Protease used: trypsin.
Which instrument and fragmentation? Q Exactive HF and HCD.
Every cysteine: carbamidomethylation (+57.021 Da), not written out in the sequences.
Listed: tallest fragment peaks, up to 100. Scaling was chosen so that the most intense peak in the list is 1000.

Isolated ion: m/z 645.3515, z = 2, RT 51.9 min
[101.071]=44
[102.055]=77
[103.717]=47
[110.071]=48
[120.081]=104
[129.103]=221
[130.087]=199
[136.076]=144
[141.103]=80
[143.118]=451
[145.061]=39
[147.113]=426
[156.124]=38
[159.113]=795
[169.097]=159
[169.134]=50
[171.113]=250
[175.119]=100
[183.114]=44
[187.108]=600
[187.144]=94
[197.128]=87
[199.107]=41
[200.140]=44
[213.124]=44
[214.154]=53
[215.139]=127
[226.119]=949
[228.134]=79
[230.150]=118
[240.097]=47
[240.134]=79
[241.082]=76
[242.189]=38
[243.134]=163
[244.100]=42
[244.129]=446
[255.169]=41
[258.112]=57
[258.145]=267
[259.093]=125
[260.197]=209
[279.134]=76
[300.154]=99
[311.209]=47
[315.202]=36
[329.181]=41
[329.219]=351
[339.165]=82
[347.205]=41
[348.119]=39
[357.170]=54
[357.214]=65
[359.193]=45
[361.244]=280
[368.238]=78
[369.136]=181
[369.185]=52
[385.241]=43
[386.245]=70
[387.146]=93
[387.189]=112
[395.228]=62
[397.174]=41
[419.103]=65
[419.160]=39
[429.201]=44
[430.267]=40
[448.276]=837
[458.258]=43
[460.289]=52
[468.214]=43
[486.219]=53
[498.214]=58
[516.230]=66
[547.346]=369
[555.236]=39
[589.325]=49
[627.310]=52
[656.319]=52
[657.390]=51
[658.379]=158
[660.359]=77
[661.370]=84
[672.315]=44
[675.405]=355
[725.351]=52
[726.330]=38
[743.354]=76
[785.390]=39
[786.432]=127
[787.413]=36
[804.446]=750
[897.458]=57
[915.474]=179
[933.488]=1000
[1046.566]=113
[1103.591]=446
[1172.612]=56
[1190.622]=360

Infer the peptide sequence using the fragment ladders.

Precursor: m/z 645.3515; charge: 2+; neutral mass: 1288.688 Da.

With water plus a proton (19.018) as the starting point, the y ladder from the C-terminus reads:
y1 147.113: +128.095 = K
y2 260.197: +113.084 = L/I
y3 361.244: +101.047 = T
y4 448.276: +87.032 = S
y5 547.346: +99.070 = V
y6 675.405: +128.059 = Q
y7 804.446: +129.041 = E
y8 933.488: +129.042 = E
y9 1046.566: +113.078 = L/I
y10 1103.591: +57.025 = G
y11 1190.622: +87.031 = S
Beyond the last y ion, up to the whole peptide (MH+): 99.07 = V

b series, reading in from the N-terminus, initial value a proton (1.007):
b2 187.108: +186.101 = a gap that could be S + V
b3 244.129: +57.021 = G
b4 357.214: +113.085 = L/I
b? 743.354: +386.140 = unidentified residues

Answer: the peptide is VSGLEEQVSTLK, with calculated mass 1288.687 Da. Caveat: nothing in these steps tells L from I.

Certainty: 99%
Peak identities: imm. Q (101.071); imm. E (102.055); y1-H2O (129.103); y1-NH3 (130.087); int GL-CO (143.118); int SG (145.061); y1 (147.113); a2 (159.113); b2-H2O (169.097); int GL (171.113); b2 (187.108); int TL-CO (187.144); int TL-H2O (197.128); int QV-CO (200.140); int TL (215.139); b3-H2O (226.119); int QV (228.134); int SGL-H2O (240.134); int EE-H2O (241.082); y2-H2O (242.189); int LE (243.134); b3 (244.129); int SGL (258.145); int EE (259.093); y2 (260.197); int GLE (300.154); a4 (329.219); b4 (357.214); y3 (361.244); int SGLE (387.189); y4-H2O (430.267); y4 (448.276); int EEQV (486.219); y5 (547.346); y6-H2O (657.390); y6-NH3 (658.379); y6 (675.405); b7-H2O (725.351); b7-NH3 (726.330); b7 (743.354); y7-H2O (786.432); y7-NH3 (787.413); y7 (804.446); y8-H2O (915.474); y8 (933.488); y9 (1046.566); y10 (1103.591); y11-H2O (1172.612); y11 (1190.622)